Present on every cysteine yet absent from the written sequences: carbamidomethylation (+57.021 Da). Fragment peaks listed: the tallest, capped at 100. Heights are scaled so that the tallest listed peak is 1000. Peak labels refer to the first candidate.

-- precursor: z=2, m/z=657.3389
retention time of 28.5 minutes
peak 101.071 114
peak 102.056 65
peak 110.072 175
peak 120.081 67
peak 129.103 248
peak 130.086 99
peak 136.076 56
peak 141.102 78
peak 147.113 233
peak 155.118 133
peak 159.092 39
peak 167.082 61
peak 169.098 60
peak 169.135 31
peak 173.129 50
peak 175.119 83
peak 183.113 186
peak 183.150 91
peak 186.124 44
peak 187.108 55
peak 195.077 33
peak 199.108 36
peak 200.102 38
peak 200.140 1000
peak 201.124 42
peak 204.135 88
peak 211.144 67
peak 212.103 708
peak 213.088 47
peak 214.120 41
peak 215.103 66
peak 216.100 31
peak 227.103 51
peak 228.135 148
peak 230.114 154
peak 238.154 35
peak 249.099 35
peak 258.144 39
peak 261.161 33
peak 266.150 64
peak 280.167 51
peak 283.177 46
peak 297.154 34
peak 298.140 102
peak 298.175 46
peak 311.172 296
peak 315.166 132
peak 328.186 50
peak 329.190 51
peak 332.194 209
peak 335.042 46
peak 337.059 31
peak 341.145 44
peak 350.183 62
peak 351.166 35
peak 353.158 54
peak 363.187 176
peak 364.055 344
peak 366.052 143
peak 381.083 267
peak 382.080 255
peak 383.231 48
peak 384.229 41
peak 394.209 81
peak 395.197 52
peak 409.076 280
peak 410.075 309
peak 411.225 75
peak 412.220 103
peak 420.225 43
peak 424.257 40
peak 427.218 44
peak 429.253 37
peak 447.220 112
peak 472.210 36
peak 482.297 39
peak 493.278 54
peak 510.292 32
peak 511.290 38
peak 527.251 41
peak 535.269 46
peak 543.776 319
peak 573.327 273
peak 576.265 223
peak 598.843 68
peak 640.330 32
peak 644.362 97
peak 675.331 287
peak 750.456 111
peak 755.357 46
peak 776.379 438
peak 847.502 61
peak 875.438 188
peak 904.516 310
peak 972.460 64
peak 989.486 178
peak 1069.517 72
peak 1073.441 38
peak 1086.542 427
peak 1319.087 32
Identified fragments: y1 +K (147.113), y2 +G (204.135), y3 +Q (332.194), y4 +D (447.220), y5 +E (576.265), y6 +V (675.331), y7 +T (776.379), y9 +NV (989.486), y10 +P (1086.542), y10^2+ (543.776), b2 +NL (228.135), y1-18 (129.103), y1-17 (130.086), y2-18 (186.124), y2-17 (187.108), y3-17 (315.166), y9-17 (972.460), y10-17 (1069.517), a2 (200.140), int PNV (311.172), int PNVT (412.220), int LPNV (424.257), int PNVTV (511.290), int PNVTVE (640.330), imm(Q) (101.071), imm(E) (102.056)
Candidate: NLPNVTVEDQGK (confidence 99%)
Modified residues: none
Elemental formula: C55H92N16O21
Calculated mass: 1312.6623 Da
Mass error: +0.7 ppm
Bond coverage: 9 of 11
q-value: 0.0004
Neutral mass: 1312.663 Da
Peptide ends: one end was not made by the enzyme
Residues the ladder does not order: N1-L2, N4-V5

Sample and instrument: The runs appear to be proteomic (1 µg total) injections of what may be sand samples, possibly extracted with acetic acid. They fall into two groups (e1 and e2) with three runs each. The peptides come from proteins digested with trypsin. Fragment ions were generated by HCD.